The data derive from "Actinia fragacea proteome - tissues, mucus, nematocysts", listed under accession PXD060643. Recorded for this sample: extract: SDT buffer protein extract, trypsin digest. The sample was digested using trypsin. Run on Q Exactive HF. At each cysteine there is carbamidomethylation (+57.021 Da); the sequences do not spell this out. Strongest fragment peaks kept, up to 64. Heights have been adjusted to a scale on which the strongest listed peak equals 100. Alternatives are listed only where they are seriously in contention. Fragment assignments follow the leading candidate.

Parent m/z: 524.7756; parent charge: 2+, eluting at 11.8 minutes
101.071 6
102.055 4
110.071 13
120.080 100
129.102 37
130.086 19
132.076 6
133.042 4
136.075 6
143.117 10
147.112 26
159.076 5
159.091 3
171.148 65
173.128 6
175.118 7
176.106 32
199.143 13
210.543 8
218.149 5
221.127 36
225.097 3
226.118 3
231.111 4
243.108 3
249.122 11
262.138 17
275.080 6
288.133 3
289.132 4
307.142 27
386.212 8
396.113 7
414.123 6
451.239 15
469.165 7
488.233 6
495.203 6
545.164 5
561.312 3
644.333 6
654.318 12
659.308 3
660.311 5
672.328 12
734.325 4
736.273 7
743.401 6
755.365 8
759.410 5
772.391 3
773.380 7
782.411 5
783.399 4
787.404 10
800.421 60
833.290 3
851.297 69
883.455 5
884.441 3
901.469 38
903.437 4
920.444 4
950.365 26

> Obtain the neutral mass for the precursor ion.
The neutral mass is 1047.537 Da, from (m/z − 1.00728) × 2.

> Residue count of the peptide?
Number of residues: 9.

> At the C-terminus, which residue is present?
K, lysine.

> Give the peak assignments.
120.080: F immonium
800.421: y7
901.469: y8
129.102: y1-H2O
221.127: a2
147.112: y1
130.086: y1-NH3
262.138: y2
451.239: y8 2+
249.122: b2
787.404: b7
644.333: y5
488.233: y4
743.401: y6
782.411: y7-H2O
883.455: y8-H2O
759.410: a7
159.076: internal TG
783.399: y7-NH3
102.055: E immonium
231.111: b2-H2O
288.133: b3-H2O
561.312: b5

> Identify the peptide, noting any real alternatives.
FTGVRPEDK
Posterior probability: 99%

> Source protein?
60S ribosomal protein L7a (LOC116298215, A0A6P8I3M9, Actinia tenebrosa), residues 204 to 212.

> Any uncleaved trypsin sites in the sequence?
No missed sites.

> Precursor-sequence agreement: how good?
Theoretical m/z 524.7747; mass error +1.7 ppm.

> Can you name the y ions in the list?
y1, y2, y4, y5, y6, y7 and y8.